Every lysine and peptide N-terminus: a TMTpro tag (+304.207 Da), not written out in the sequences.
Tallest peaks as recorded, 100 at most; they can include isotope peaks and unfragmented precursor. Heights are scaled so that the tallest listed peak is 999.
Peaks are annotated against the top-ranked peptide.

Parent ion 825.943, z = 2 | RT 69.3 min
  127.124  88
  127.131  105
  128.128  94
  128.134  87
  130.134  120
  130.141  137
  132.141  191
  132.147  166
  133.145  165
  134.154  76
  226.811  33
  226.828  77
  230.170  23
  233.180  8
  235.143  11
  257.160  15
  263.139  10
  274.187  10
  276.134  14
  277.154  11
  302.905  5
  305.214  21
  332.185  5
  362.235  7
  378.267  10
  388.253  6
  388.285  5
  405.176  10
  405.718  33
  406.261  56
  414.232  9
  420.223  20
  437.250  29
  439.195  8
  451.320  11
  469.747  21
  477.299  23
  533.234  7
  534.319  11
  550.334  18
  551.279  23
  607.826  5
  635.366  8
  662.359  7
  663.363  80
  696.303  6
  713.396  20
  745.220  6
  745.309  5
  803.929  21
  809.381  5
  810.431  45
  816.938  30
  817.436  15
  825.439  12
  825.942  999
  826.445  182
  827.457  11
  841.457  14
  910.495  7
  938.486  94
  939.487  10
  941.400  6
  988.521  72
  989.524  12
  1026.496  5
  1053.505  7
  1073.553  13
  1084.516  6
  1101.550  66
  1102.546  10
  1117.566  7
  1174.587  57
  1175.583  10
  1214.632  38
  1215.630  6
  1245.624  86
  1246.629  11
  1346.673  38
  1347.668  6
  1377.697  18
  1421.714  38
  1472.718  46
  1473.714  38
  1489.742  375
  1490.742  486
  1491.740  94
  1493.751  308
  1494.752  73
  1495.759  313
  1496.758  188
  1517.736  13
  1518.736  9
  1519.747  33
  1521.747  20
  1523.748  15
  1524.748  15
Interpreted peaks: 825.94 precursor++, 132.14 tag reporter, 826.45 precursor++ 13C, 132.15 tag reporter, 133.15 tag reporter, 130.14 tag reporter, 130.13 tag reporter, 127.13 tag reporter, 128.13 tag reporter, 938.49 b6, 127.12 tag reporter, 128.13 tag reporter, 1245.62 y10, 663.36 b4, 134.15 tag reporter, 988.52 y7, 1101.55 b7, 1174.59 y9, 406.26 b1, 810.43 b5, 1214.63 b8, 816.94 precursor-H2O++, 437.25 y3, 477.30 b2, 305.21 whole tag, 420.22 y3-NH3, 713.40 y5, 550.33 y4, 1377.70 b9, 817.44 precursor-H2O++ 13C, 257.16 y2-NH3, 841.46 y6, 1073.55 a7, 989.52 y7 13C, 1246.63 y10 13C, 534.32 b3, 1175.58 y9 13C, 1102.55 b7 13C, 405.18 internal EFQ, 378.27 a1, 939.49 b6 13C, 274.19 y2, 635.37 a4, 439.20 internal FQY, 910.50 a6, 1117.57 y8, 1215.63 b8 13C, 1084.52 b7-NH3
Proposed peptides:
* TAGEFQYIYVR | 0.99
Molecular formula: C71[13C]7H116N16[15N]2O21 | Theoretical neutral mass: 1649.8738 Da | Share of listed intensity explained: 57% | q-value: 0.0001 | Species: Bdellovibrio bacteriovorus | Precursor neutral mass: 1649.871 Da

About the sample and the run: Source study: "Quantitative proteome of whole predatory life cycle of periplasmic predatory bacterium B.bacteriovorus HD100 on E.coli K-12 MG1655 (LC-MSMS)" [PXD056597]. Biological source: Bdellovibrio bacteriovorus HD100. For digestion, trypsin was used. Source instrument: Orbitrap Fusion Lumos.